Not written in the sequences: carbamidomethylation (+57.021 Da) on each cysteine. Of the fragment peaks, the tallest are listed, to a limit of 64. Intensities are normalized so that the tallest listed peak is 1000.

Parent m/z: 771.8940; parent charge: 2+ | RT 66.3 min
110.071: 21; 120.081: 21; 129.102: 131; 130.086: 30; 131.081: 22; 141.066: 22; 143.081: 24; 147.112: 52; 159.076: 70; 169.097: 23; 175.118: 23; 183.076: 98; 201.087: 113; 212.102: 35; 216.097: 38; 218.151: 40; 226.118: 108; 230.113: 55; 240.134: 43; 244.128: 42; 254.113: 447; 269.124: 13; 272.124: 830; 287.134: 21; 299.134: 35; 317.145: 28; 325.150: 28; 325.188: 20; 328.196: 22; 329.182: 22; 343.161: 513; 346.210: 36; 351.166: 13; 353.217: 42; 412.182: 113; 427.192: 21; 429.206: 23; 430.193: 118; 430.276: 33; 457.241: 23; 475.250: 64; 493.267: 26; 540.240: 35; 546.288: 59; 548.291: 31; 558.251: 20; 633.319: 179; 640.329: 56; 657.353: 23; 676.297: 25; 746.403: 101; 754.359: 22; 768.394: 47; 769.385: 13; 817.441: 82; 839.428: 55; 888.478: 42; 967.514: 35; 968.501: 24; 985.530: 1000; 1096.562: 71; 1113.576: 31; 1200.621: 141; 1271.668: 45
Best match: [+42.0106]-ASAASQPAALSAEQAK, probability 99%
Modified residues: acetylation on the N-terminus
Formula: C64H107N19O25
Monoisotopic mass: 1541.7686 Da
Mass error: +3.2 ppm
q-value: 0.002
From protein: Protein C10 (C11H12orf57, F6SIQ2)
Organism: Macaca mulatta
Marked peaks: y1 +K at 147.112; y2 +A at 218.151; y3 +Q at 346.210; y4 +E at 475.250; y5 +A at 546.288; y6 +S at 633.319; y7 +L at 746.403; y8 +A at 817.441; y9 +A at 888.478; y10 +P at 985.530; y10 2+ at 493.267; y12 +SQ at 1200.621; y13 +A at 1271.668; b2 +[+42.0106]-AS at 201.087; b3 +A at 272.124; b4 +A at 343.161; b5 +S at 430.193; b6 +Q at 558.251; y1-H2O at 129.102; y1-NH3 at 130.086; y3-H2O at 328.196; y3-NH3 at 329.182; y4-H2O at 457.241; y10-H2O at 967.514; y10-NH3 at 968.501; y11-NH3 at 1096.562; y11-H2O 2+ at 548.291; b2-H2O at 183.076; b3-H2O at 254.113; b4-H2O at 325.150; b5-H2O at 412.182; b6-H2O at 540.240; a3 at 244.128; internal SA-CO at 131.081; internal SA-H2O at 141.066; internal AA at 143.081; internal SA at 159.076; internal PA at 169.097; internal SAA-H2O at 212.102; internal SQ at 216.097; internal QP at 226.118; internal SAA at 230.113; internal PAA at 240.134; internal ASQ-H2O at 269.124; internal ASQ at 287.134; internal SAAS at 317.145; internal PAAL at 353.217

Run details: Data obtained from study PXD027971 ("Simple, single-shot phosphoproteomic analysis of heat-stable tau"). The study's record names Macaca mulatta and Rattus norvegicus. Experimental condition: material: dorsolateral prefrontal cortex; time: 19.5 years of age; age group: aged, low tau phosphorylation; extract: heat-stable fraction, total lysate (unenriched). Enzymatic digestion was performed using trypsin. Source instrument: Q Exactive.